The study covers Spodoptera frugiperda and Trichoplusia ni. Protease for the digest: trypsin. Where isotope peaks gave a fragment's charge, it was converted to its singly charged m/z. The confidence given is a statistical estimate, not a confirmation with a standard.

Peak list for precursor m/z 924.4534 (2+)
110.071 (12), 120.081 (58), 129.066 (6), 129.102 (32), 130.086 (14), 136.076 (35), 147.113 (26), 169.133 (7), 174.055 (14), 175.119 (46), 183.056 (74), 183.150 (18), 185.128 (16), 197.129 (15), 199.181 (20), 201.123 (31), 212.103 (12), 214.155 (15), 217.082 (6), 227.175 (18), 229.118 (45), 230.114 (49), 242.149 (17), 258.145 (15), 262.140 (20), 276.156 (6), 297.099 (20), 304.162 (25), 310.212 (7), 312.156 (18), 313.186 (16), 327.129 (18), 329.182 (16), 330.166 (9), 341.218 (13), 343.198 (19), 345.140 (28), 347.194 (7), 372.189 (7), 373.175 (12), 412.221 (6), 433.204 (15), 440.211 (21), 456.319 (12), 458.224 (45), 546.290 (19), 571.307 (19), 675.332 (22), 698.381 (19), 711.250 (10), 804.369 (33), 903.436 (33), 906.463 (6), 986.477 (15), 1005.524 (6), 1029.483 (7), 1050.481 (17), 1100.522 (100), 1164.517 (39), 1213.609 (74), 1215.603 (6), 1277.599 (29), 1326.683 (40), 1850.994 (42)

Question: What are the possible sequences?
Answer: IDTQLLNM(ox)VEELEER, firm, 99%

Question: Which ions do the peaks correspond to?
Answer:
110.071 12 ?
120.081 58 ?
129.066 6 ?
129.102 32 ?
130.086 14 ?
136.076 35 ?
147.113 26 ?
169.133 7 ?
174.055 14 ?
175.119 46 y(1)
183.056 74 ?
183.150 18 ?
185.128 16 ?
197.129 15 ?
199.181 20 ?
201.123 31 a(2)
212.103 12 ?
214.155 15 ?
217.082 6 ?
227.175 18 ?
229.118 45 b(2)
230.114 49 ?
242.149 17 ?
258.145 15 ?
262.140 20 ?
276.156 6 ?
297.099 20 ?
304.162 25 y(2)
310.212 7 ?
312.156 18 b(3)-H2O
313.186 16 ?
327.129 18 internal-DTQ-H2O
329.182 16 ?
330.166 9 b(3)
341.218 13 internal-LLN
343.198 19 internal-TQL
345.140 28 internal-DTQ
347.194 7 ?
372.189 7 ?
373.175 12 ?
412.221 6 ?
433.204 15 y(3)
440.211 21 b(4)-H2O
456.319 12 ?
458.224 45 b(4)
546.290 19 y(4)
571.307 19 b(5)
675.332 22 y(5)
698.381 19 ?
711.250 10 ?
804.369 33 y(6)
903.436 33 y(7)
906.463 6 ?
986.477 15 y(8)-CH4SO
1005.524 6 ?
1029.483 7 ?
1050.481 17 y(8)
1100.522 100 y(9)-CH4SO
1164.517 39 y(9)
1213.609 74 y(10)-CH4SO
1215.603 6 ?
1277.599 29 y(10)
1326.683 40 y(11)-CH4SO
1850.994 42 ?

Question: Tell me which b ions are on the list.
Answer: b2, b3, b4 and b5.

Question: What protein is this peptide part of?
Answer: LOW QUALITY PROTEIN: uro-adherence factor A (LOC118279723, A0A9R0E371, Spodoptera frugiperda), residues 2102 to 2116; number of other genes with the same peptide: 1.